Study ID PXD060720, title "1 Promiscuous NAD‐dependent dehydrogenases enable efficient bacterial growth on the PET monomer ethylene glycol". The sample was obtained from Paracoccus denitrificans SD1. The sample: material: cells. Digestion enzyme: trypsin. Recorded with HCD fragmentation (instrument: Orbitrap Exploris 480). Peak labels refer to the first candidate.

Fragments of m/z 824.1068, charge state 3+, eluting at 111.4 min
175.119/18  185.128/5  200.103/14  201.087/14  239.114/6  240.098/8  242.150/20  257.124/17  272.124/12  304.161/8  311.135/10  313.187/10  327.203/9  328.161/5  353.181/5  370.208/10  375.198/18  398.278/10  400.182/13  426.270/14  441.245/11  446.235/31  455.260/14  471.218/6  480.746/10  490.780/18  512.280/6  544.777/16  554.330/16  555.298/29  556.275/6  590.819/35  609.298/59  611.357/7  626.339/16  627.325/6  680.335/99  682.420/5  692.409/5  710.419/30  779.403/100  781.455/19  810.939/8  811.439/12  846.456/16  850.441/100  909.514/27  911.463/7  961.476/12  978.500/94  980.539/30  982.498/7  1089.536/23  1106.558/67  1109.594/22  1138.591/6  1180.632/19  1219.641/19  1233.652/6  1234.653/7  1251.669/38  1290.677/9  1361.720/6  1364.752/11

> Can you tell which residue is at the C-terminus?
Arginine (R)

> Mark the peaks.
779.403 y7, 850.441 y8, 680.335 y6, 978.500 y9, 1106.558 y10, 609.298 y5, 1251.669 b14, 446.235 y4, 710.419 b8, 909.514 b10, 1089.536 y10-NH3, 1109.594 b12, 242.150 internal-LQ, 781.455 b9, 1219.641 y11, 1180.632 b13, 175.119 y1, 375.198 y3, 257.124 internal-QQ, 554.330 b6, 544.777 y10-H2O++, 426.270 b5, 201.087 internal-AE, 200.103 internal-AQ, 400.182 internal-AQAE, 961.476 y9-NH3, 272.124 internal-AEA, 441.245 internal-ALQQ, 1364.752 b15, 313.187 internal-ALQ, 398.278 a5, 370.208 internal-LQQ, 480.746 y9-H2O++, 327.203 b4, 1290.677 y12, 304.161 y2, 611.357 b7, 1234.653 b14-H2O 13C, 1233.652 b14-H2O, 1361.720 y13, 328.161 internal-QQA, 185.128 internal-AL, 692.409 b8-H2O, 682.420 a8

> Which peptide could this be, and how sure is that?
LGVGVQGVAQAEAALQQAVAYAAER
Confidence: 99%

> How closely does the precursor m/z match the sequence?
The mass error is +0.4 ppm, as the calculated m/z is 824.1065.